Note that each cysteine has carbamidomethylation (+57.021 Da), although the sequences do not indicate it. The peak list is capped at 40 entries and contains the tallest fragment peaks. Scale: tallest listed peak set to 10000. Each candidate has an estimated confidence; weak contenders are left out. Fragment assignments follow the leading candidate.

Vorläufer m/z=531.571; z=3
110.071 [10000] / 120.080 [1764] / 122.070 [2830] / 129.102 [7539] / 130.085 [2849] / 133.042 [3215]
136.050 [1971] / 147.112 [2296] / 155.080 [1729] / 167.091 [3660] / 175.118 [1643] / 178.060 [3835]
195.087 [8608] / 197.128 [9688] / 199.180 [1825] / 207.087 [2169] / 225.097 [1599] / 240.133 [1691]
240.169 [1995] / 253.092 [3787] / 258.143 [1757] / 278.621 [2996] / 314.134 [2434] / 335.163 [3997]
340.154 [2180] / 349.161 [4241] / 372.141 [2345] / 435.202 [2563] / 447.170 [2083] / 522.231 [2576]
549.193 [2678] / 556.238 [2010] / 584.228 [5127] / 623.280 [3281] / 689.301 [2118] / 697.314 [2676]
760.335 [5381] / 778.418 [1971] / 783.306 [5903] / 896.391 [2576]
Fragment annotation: y1 +K at 147.112, y3 +CQ at 435.202, y4 +S at 522.231, y5 +T at 623.280, y6 +C at 783.306, y7 +I at 896.391, b2 +GH at 195.087, b4 +HD at 447.170, b5 +H at 584.228, b6 +L at 697.314, b6++ at 349.161, y1-H2O at 129.102, y1-NH3 at 130.085, y2-NH3 at 258.143, b3-H2O at 314.134, b6-H2O++ at 340.154, a2 at 167.091, a5 at 556.238, int(HD-CO) at 225.097, int(HD) at 253.092, immonium H at 110.071, immonium C(cam) at 133.042
Candidate peptides:
1) GHHDHLICTSCQK, very high, 99%
Modified residues: only the fixed ones
Theoretical neutral mass: 1591.6984 Da
Cleavages seen: 9 of 12
Taxon: Nitrospira moscoviensis
Observed mass: 1591.691 Da

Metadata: The analysed material came from Nitrospira moscoviensis. Digestion: trypsin. The instrument used was Q Exactive.